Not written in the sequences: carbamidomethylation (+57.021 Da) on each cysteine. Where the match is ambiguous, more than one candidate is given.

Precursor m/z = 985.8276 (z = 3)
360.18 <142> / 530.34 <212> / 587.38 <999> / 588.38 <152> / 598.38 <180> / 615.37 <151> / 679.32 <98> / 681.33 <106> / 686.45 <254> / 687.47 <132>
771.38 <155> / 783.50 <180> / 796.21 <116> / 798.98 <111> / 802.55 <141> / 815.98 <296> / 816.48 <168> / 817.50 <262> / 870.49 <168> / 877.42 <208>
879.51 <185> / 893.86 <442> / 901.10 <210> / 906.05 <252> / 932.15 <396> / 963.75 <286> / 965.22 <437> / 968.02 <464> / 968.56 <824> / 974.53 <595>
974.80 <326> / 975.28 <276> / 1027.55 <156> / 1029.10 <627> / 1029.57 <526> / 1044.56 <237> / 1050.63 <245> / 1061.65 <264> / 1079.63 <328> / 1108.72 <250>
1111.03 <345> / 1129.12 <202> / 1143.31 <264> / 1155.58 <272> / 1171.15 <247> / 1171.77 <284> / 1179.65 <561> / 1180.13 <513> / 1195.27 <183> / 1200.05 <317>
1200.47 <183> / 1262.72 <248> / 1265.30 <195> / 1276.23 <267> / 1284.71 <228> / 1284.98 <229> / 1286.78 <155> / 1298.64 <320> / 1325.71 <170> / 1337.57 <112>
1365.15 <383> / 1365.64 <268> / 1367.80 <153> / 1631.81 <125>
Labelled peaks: 360.18 [y3 +GQR], 530.34 [y5 +GL], 587.38 [y6 +G], 686.45 [y7 +V], 817.50 [y8 +M], 1108.72 [y10 +YQ], 815.98 [y14²⁺], 1029.10 [y18²⁺], 1079.63 [y19²⁺ +T], 1129.12 [y20²⁺ +V], 1179.65 [y21²⁺ +T], 598.38 [b6], 1325.71 [b13], 1298.64 [b24²⁺], 681.33 [b7-H2O], 968.56 [b10-H2O], 588.38 [y6 13C], 687.47 [y7 13C]
Best hit: GELQAVTVTSPEIFNNFYQMVGGLGQR
P(correct): 0.90
Calculated monoisotopic mass: 2954.4596 Da
Mass error: +0.4 ppm
Matched intensity: 34%
Cleavages seen: 11 of 26
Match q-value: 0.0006
Stretches of unproven order: G1-V6, S10-I13, F14-F17, Y18-Q19, G23-L24, G25-R27

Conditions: The analysed material came from Acidithiobacillus caldus. Proteins were subjected to digestion with trypsin. Source instrument: LTQ Orbitrap Elite. Fragment m/z values are accurate only to about 0.5.